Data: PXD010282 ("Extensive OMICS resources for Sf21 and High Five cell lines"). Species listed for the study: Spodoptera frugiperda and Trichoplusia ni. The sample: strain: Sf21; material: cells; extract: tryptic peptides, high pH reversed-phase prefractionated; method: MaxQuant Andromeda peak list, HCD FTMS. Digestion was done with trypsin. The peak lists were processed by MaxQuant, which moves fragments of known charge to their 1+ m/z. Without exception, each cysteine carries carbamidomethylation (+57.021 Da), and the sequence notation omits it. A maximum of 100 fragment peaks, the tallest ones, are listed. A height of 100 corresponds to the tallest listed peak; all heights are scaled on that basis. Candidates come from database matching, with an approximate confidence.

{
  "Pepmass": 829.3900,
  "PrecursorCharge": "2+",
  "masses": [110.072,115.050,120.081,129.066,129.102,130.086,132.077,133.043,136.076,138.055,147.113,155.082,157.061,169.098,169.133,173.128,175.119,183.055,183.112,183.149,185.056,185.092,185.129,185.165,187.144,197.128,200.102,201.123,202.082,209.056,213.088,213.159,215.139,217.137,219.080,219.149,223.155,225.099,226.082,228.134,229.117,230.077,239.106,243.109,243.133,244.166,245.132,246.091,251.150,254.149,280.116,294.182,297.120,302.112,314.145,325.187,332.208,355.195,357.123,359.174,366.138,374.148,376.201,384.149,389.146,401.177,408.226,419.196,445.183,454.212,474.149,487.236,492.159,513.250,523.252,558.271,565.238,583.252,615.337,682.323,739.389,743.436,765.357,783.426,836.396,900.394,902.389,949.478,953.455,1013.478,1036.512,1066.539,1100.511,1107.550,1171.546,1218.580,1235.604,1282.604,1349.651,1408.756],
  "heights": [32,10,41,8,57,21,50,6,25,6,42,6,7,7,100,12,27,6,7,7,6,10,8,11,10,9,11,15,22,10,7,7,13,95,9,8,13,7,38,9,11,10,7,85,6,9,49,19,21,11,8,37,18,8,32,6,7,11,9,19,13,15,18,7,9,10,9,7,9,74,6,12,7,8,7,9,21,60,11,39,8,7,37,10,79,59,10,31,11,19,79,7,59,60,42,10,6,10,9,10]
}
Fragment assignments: immonium F = 120.08, y1-H2O+ = 129.10, y1-NH3+ = 130.09, immonium C(cam) = 133.04, y1+ = 147.11, a2+ = 217.14, b2+ = 245.13, y2+ = 294.18, int(NQA) = 314.15, b3+ = 359.17, int(MNQ) = 374.15, int(VEC) = 389.15, int(NQAS) = 401.18, int(SLAM(ox)) = 419.20, int(MNQA) = 445.18, y3+ = 454.21, b4+ = 487.24, b5+ = 558.27, y4-H2O+ = 565.24, y4+ = 583.25, y5+ = 682.32, y6-CH4SO+ = 765.36, y7-CH4SO+ = 836.40, y7+ = 900.39, y8-CH4SO+ = 949.48, y8+ = 1013.48, y9-CH4SO+ = 1036.51, y9+ = 1100.51, y10-CH4SO+ = 1107.55, y10+ = 1171.55, y11-CH4SO+ = 1235.60, y12-CH4SO+ = 1349.65
What it could be:
* LMNQASLAM(ox)VECFK (99%)
PTMs: oxidation on M9
Error: -1.2 ppm
Bond coverage: 11 of 13
From protein: N-terminal amino-acid N(alpha)-acetyltransferase NatA (LOC118272523, A0A2H1WZB6)
Neutral mass: 1656.765 Da